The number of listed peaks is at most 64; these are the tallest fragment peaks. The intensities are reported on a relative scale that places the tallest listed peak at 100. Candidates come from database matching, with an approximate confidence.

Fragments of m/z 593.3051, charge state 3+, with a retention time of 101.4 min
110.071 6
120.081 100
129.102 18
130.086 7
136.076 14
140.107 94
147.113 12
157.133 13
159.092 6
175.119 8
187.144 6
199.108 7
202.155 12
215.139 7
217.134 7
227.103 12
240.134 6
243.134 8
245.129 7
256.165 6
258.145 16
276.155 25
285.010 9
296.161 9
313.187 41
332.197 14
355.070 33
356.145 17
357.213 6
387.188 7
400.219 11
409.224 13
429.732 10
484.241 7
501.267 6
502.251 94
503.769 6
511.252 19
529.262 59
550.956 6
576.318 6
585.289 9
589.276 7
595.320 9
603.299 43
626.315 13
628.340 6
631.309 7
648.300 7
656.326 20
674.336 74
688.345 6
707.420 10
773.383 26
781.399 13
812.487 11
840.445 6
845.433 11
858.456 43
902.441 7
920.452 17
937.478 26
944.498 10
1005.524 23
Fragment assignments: 120.08 is imm(F), 502.25 is y4, 674.34 is y6, 529.26 is b4, 603.30 is y5, 858.46 is y7, 313.19 is b2, 773.38 is b6, 276.16 is y2, 1005.52 is y8, 656.33 is y6-H2O, 511.25 is b4-H2O, 129.10 is y1-H2O, 920.45 is b7, 356.15 is PEE internal, 258.15 is y2-H2O, 332.20 is FK(prop) internal, 626.32 is b5, 157.13 is a1, 227.10 is EP internal, 147.11 is y1, 400.22 is b3, 429.73 is y7++, 585.29 is y5-H2O, 296.16 is b2-NH3, 484.24 is y4-H2O, 387.19 is y3-H2O, 245.13 is PF internal, 902.44 is b7-H2O, 130.09 is y1-NH3, 199.11 is TP internal, 217.13 is PF-CO internal, 256.17 is K(prop)A internal, 501.27 is a4, 840.45 is y7-H2O, 357.21 is K(prop)AT internal, 576.32 is PFFK(prop) internal
Peptide matches:
1. K(prop)QSEPFFK(prop)ATPEEK (toss-up)
2. (prop)-KQSEPFFK(prop)ATPEEK (long shot)
Source protein: Glucose-6-phosphate 1-dehydrogenase (G6PD, P11413) | Measured neutral mass: 1776.893 Da

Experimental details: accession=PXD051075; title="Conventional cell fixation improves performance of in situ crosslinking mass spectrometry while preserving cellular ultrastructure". Species in the dataset: Escherichia coli and Homo sapiens. Experimental condition: strain: A549; material: cells; treatment: no fixation; dose: 1 mM labeling reagent; time: 30 min labeling; medium: Ham's F-12K with 10% FBS. The proteins were cleaved with trypsin. Peptides were fragmented with HCD and the spectra were recorded on Orbitrap Eclipse.